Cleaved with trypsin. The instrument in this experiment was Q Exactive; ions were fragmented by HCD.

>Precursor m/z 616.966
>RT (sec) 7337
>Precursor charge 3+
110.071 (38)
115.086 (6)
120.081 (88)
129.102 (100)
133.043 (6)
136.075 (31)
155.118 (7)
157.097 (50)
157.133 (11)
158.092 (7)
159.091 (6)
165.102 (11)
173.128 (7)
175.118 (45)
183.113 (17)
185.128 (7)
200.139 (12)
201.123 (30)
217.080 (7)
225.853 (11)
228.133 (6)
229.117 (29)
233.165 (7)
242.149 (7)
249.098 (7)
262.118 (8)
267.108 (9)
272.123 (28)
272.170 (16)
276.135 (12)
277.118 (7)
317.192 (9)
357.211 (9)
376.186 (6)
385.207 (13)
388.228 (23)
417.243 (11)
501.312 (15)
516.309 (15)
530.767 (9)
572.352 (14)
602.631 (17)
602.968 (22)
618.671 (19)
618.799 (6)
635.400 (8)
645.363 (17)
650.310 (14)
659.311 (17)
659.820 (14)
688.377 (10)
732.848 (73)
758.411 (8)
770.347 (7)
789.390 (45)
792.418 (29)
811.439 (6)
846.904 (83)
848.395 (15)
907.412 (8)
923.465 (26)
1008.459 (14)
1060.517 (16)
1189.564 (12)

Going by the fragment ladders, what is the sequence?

The 3+ precursor ion, m/z 616.966, has neutral mass 1847.876 Da.

Take water plus a proton (19.018) as the start and read the y series from the C-terminus:
y1 175.118: +156.100 = R
y3 417.243: +242.125 = tentatively E + L/I, or K + N, order unknown
y4 516.309: +99.066 = V
y5 645.363: +129.054 = E
y6 792.418: +147.055 = F
y7 923.465: +131.047 = M
y8 1060.517: +137.052 = H
y9 1189.564: +129.047 = E
Subtract the last y ion from the whole peptide (MH+): 659.32 = an unassigned stretch

The b ladder begins at 1.007 (a proton) and is read from the N-terminus:
b? 157.097: +156.090 = tentatively R, or G + V, order unknown
b? 272.123: +115.026 = D
b? 385.207: +113.084 = L/I
b? 789.390: +404.183 = an unassigned stretch

Between the cleavages of b 385.207 and y 1189.564, by the precursor mass: 275.12 = tentatively F + Q, or K + M(+15.99), order unknown

Together the steps give [156.090]DL[275.12]EHMFEV[242.125]R, with each open stretch written as its mass. Each L may be isoleucine.

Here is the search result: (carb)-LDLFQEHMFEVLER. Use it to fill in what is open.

156.090: (carb)-L, 156.090 by calculation
275.12: FQ, 275.127 by calculation
242.125: LE, 242.127 by calculation
Calculated mass 1847.888 Da; observed 1847.876 Da.

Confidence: high, 90%
Peak labels: 175.118: y1, 417.243: y3, 516.309: y4, 645.363: y5, 792.418: y6, 923.465: y7, 1060.517: y8, 530.767: y8²⁺, 1189.564: y9, 659.311: y10²⁺, 732.848: y11²⁺, 846.904: y13²⁺, 157.097: b1, 272.123: b2, 385.207: b3, 789.390: b6, 158.092: y1-NH3, 650.310: y10-H2O²⁺, 129.102: a1, 357.211: a3, 201.123: int(DL-CO), 229.117: int(DL), 249.098: int(EH-H2O), 267.108: int(EH), 276.135: int(FQ), 277.118: int(FE), 376.186: int(DLF), 110.071: immonium H, 120.081: immonium F